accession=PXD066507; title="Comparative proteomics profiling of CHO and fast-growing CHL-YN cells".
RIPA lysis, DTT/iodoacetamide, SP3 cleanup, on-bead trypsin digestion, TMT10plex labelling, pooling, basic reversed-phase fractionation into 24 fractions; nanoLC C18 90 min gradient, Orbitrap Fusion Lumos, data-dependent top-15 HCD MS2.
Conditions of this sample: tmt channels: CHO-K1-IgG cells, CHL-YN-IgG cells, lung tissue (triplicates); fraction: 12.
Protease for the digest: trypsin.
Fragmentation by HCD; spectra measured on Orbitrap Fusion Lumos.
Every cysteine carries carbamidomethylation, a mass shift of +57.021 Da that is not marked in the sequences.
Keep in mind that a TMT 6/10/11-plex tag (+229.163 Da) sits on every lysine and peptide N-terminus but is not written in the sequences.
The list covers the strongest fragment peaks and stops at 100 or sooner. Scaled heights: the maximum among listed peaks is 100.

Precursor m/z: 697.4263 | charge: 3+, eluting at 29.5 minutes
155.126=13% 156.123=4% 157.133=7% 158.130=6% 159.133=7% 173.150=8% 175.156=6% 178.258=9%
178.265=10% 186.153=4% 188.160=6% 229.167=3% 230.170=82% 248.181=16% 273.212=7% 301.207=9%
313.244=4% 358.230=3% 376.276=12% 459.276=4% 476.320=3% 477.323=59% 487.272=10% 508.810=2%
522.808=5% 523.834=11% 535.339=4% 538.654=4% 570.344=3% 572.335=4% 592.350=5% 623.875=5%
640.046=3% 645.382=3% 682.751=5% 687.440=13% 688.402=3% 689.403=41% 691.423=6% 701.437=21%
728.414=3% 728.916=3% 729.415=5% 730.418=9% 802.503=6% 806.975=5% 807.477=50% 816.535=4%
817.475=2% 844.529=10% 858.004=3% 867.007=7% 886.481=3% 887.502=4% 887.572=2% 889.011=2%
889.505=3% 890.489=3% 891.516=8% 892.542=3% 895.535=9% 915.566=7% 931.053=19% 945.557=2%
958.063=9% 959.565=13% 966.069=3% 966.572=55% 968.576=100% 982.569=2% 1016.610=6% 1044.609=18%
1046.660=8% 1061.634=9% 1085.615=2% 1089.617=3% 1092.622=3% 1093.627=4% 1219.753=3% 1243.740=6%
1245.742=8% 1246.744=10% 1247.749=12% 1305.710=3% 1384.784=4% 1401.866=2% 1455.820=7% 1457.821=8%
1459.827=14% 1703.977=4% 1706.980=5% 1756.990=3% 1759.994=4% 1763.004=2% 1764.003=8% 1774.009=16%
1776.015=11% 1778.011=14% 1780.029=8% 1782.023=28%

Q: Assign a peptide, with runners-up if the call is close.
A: AGEKAEKPDTK
Posterior probability: 99%
Next best: none

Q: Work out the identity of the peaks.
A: [(376.276, "y1+"), (477.323, "y2+"), (592.350, "y3+"), (689.403, "y4+"), (1046.660, "y5+"), (523.834, "y5++"), (1246.744, "y7+"), (623.875, "y7++"), (802.503, "y8++"), (535.339, "y8+++"), (895.535, "y10++"), (301.207, "b1+"), (358.230, "b2+"), (487.272, "b3+"), (844.529, "b4+"), (915.566, "b5+"), (1044.609, "b6+"), (522.808, "b6++"), (1401.866, "b7+"), (701.437, "b7++"), (807.477, "b9++"), (858.004, "b10++"), (273.212, "a1+"), (459.276, "a3+"), (816.535, "a4+"), (887.572, "a5+"), (1016.610, "a6+"), (691.423, "precursor-H2O+++"), (570.344, "int(KPD)"), (230.170, "intact tag"), (1247.749, "y7+ isotope")]